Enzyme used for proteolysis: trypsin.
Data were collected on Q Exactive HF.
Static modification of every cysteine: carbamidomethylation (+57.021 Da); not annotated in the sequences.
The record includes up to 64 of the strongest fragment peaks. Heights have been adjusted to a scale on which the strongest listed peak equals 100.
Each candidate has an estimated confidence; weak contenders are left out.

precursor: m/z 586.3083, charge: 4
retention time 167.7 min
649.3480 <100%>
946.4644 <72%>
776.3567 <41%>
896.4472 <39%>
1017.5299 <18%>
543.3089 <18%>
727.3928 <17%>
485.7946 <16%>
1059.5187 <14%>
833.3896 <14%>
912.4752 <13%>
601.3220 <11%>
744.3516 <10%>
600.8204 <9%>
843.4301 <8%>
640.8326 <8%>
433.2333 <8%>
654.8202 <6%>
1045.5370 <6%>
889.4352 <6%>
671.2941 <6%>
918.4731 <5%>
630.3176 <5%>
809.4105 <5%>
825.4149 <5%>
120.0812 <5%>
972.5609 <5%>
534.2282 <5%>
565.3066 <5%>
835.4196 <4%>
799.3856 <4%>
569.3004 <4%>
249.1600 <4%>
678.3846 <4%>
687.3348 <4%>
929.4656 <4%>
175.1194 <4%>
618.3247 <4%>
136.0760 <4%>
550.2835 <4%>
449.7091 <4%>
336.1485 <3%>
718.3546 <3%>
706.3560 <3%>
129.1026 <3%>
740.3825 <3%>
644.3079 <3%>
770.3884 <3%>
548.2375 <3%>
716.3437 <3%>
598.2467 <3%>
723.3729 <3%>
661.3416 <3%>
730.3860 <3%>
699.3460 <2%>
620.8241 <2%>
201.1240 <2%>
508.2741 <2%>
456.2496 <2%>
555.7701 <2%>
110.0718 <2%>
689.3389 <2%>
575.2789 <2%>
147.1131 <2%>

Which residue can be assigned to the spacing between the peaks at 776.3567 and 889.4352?
A gap of 113.0785 fits leucine or isoleucine (L/I), residue mass 113.0841.

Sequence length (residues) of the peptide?
It contains 20 residues.

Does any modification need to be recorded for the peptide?
No modification to report.

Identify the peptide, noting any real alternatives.
* FDREIDIGVPDDNGRLEILR: 99%

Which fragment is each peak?
120.0812,imm F
175.1194,y(1)
433.2333,y(11)+++
485.7946,y(8)++
543.3089,y(9)++
600.8204,y(10)++
601.3220,y(10)++ isotope
640.8326,y(11)-NH3++
644.3079,b(5)-NH3
649.3480,y(11)++
723.3729,b(19)+++
727.3928,y(13)++
776.3567,b(6)
889.4352,b(7)
918.4731,a(8)
946.4644,b(8)
1045.5370,b(9)

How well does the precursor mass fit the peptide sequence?
The error is +0.6 ppm relative to the theoretical m/z of 586.3079.

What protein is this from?
Cell division protein CDC48CY (TGVEG_273090, B9PFU8, Toxoplasma gondii), residues 369 to 388 (not unique: other genes encoding it, 1).

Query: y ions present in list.
y1, y8, y9, y10, y11 and y13.

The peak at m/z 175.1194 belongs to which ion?
The peak at m/z 175.1194 is the ion y(1), which here means the last residue (R), charge 1+.